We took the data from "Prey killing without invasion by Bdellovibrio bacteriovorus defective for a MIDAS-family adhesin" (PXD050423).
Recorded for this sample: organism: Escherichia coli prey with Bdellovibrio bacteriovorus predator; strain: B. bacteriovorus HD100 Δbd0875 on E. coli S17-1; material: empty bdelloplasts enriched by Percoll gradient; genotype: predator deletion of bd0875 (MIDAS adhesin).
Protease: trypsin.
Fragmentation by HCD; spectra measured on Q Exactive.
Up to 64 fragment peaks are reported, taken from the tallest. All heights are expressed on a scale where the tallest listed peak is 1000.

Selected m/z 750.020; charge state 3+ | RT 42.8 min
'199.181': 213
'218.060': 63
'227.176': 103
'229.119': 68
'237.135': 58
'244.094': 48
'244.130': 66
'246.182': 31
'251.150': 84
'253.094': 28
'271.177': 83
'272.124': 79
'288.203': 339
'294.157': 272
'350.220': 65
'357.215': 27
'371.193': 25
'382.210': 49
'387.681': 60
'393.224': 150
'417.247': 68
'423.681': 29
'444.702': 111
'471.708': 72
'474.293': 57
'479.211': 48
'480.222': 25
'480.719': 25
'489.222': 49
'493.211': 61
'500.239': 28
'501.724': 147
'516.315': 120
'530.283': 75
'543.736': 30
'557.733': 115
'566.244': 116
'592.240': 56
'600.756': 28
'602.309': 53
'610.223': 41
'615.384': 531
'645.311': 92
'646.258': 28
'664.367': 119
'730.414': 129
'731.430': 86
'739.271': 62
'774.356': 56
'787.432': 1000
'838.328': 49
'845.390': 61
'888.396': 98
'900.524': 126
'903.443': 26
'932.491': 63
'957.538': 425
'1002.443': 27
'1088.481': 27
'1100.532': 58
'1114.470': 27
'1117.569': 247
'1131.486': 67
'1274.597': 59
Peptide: (carb)-LHVHDENNEC(cam)GIGDVVEIR
Confidence: fairly high, 90%
Molecular formula: C92H146N30O34S
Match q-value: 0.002
Neutral mass: 2247.038 Da
Order not fixed by the main ion series: L1-H2, I18-R19
Identified fragments:
288.203,y(2)
417.247,y(3)
516.315,y(4)
615.384,y(5)
730.414,y(6)
787.432,y(7)
900.524,y(8)
957.538,y(9)
1117.569,y(10)
294.157,b(2)
393.224,b(3)
530.283,b(4)
645.311,b(5)
774.356,b(6)
387.681,b(6)++
888.396,b(7)
444.702,b(7)++
1002.443,b(8)
501.724,b(8)++
1131.486,b(9)
566.244,b(9)++
646.258,b(10)++
271.177,y(2)-NH3
493.211,b(8)-NH3++
557.733,b(9)-NH3++
218.060,internal C(cam)G
229.119,internal VE
237.135,internal HV
244.094,internal EN
253.094,internal HD
272.124,internal GDV
371.193,internal GDVV
489.222,internal HVHD